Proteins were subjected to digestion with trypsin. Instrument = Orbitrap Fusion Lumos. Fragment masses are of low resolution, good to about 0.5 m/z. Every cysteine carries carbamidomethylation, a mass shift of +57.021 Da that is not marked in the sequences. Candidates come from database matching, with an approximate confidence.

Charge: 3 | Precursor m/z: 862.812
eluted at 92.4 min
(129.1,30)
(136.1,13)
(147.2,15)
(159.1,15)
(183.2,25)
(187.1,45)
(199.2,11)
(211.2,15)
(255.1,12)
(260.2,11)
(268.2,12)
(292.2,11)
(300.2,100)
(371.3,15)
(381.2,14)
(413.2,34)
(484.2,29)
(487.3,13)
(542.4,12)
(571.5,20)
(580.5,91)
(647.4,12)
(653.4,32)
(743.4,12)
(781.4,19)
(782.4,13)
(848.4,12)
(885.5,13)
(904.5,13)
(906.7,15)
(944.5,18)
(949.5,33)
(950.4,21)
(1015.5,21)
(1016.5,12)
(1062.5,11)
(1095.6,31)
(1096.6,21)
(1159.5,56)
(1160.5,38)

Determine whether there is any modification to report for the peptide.
Reportable modification: yes; oxidation on M19.

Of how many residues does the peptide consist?
The peptide has 24 residues.

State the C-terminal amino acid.
Lysine [K].

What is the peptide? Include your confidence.
1) DALLAYKPGILSGQPLTDM[Oxidation]VNLLK, probability 0.99

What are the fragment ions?
mz,ion
129.1,y1-H2O
136.1,Y immonium
147.2,y1
159.1,a2
187.1,b2
260.2,y2
300.2,b3
413.2,b4
484.2,b5
487.3,y4
580.5,y10²⁺
647.4,b6
848.4,y7
906.7,y17²⁺
949.5,y8
950.4,y8 iso1
1062.5,y9
1159.5,y10
1160.5,y10 iso1

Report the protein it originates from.
Virion structural protein (SPN3US_0143, G5DEN6), residues 201 to 224.